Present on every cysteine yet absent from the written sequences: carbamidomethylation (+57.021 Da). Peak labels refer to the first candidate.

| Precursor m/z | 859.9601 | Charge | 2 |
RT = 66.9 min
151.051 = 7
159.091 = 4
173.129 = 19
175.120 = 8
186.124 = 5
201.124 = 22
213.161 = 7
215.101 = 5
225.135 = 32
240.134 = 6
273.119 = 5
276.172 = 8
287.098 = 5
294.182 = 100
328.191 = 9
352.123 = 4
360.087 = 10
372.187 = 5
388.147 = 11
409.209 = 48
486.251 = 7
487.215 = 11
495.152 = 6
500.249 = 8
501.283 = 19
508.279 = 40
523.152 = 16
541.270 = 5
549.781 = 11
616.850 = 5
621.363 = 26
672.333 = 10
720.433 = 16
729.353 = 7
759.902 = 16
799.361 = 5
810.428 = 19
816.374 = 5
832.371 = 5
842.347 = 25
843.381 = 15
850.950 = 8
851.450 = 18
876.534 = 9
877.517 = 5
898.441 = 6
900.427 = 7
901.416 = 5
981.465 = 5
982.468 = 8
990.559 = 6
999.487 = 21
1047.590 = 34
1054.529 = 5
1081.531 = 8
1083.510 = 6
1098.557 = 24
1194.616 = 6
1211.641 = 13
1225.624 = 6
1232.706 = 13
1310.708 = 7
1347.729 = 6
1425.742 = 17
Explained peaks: 294.18: y2 | 409.21: y3 | 508.28: y4 | 621.36: y5 | 720.43: y6 | 876.53: y8 | 990.56: y9 | 1047.59: y10 | 1232.71: y12 | 616.85: y12(2+) | 1347.73: y13 | 759.90: y15(2+) | 810.43: y16(2+) | 201.12: b2 | 372.19: b4 | 487.22: b5 | 672.33: b7 | 729.35: b8 | 900.43: b10 | 999.49: b11 | 500.25: b11(2+) | 1098.56: b12 | 549.78: b12(2+) | 1211.64: b13 | 1310.71: b14 | 1425.74: b15 | 276.17: y2-H2O | 240.13: b3-H2O | 981.47: b11-H2O | 982.47: b11-NH3 | 1081.53: b12-NH3 | 541.27: b12-NH3(2+) | 1194.62: b13-NH3 | 173.13: a2 | 850.95: parent-H2O(2+) | 851.45: parent-NH3(2+) | 186.12: int(GK) | 213.16: int(VI) | 273.12: int(TGN) | 287.10: int(GND) | 388.15: int(TGND)
Best hit: VTGNDGKGNGVVIVDFK (prob. 99%)
Formula: C75H123N21O25; Monoisotopic mass: 1717.8999 Da; Error: +3.3 ppm; Matched intensity: 74%; Bond coverage: 13 of 16; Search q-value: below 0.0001; Residues whose order the peaks leave open: G3-N4, G6-K7, F16-K17

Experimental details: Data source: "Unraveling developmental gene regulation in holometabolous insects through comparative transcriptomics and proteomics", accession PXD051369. The sample derives from Bombyx mori. Sample details: material: whole animal; time: pupa, day 3 post-pupation; stage: pupa. Peptides were produced with trypsin as the protease. Instrument = Orbitrap Exploris 480; fragmentation = HCD.